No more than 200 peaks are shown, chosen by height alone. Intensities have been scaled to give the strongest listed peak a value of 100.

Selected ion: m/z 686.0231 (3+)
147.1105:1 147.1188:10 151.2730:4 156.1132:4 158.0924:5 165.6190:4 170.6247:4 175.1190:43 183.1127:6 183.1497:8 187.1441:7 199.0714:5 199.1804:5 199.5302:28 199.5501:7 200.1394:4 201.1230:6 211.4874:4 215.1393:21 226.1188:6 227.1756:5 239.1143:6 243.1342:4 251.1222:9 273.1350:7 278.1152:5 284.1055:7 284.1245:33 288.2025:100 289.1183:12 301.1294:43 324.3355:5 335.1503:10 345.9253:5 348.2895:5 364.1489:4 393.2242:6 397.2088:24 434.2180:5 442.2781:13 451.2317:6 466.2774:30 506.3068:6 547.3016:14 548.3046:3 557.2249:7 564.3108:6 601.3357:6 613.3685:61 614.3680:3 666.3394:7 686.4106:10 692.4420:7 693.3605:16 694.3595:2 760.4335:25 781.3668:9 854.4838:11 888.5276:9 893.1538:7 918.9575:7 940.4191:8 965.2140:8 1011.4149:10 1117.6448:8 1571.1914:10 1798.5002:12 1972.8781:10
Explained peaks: {"175.1190": "y1 +R", "288.2025": "y2 +I", "613.3685": "y5 +PLD", "760.4335": "y6 +F", "888.5276": "y7 +K", "301.1294": "b2 +YH", "940.4191": "b7", "158.0924": "y1-NH3", "273.1350": "a2", "364.1489": "TDF internal", "614.3680": "y5 isotope"}
Call: YHTDFYILDKFPLDIR
Confidence: very likely
Next best: -
Elemental formula: C99H142N22O26 | Theoretical neutral mass: 2055.0466 Da | Precursor error: +0.4 ppm | Matched intensity: 38% | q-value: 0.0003 | Source protein: Aspartate--tRNA ligase, cytoplasmic (G4VJ11)
Likely also present: EIPADIIYEDDDC(+57.02)LAFR/3 at m/z 685.65, with b2 243.1342, y3 393.2242, y4 506.3068, y5 666.3394, y6 781.3668, y8 1011.4149

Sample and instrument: Sample organism: Schistosoma mansoni. Sample conditions: material: esophageal fragment; time: adult, 45 days after mouse infection. enzyme=trypsin.